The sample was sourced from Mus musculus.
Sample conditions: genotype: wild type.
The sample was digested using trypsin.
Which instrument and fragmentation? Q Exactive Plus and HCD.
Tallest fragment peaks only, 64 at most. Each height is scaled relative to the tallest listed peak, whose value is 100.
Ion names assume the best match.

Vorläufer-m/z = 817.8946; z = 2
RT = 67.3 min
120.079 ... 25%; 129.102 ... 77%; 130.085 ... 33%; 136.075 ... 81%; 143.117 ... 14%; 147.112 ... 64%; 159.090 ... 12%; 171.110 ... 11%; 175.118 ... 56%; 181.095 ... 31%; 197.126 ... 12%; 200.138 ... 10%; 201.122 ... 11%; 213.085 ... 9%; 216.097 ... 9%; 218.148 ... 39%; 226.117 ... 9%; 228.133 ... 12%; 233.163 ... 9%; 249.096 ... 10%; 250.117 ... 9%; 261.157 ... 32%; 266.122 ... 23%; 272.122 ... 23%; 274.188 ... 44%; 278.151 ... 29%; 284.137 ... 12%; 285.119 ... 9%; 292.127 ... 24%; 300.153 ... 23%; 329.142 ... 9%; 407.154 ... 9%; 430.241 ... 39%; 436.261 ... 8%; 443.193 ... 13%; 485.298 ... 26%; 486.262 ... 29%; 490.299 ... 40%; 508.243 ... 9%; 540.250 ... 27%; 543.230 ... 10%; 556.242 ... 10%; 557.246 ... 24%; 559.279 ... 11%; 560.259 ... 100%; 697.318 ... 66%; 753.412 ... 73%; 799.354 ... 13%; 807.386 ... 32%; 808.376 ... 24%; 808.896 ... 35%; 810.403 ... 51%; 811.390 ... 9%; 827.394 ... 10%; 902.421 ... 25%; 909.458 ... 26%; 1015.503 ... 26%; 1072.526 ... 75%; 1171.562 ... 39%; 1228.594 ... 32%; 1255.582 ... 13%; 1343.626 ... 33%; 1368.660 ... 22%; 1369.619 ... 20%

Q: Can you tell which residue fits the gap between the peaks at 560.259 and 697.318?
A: The observed gap, 137.059, agrees with the residue mass of histidine (H), 137.059.

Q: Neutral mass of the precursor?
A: Computed: 1633.775 Da. Method: (m/z − 1.00728) × 2.

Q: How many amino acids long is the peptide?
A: Number of residues: 13.

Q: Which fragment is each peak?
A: y1 +R at 175.118, y4 +PQC[Carbamidomethyl] at 560.259, y5 +H at 697.318, y6 +L at 810.403, y7 +V at 909.458, y8 +Y at 1072.526, y11 +DGV at 1343.626, b2 +YQ at 292.127, b3 +D at 407.154, y4-NH3 at 543.230, prec-H2O++ at 808.896, int. DGV at 272.122, imm Y at 136.075

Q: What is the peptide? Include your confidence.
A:
1. YQDGVYVLHPQC[Carbamidomethyl]R [0.99]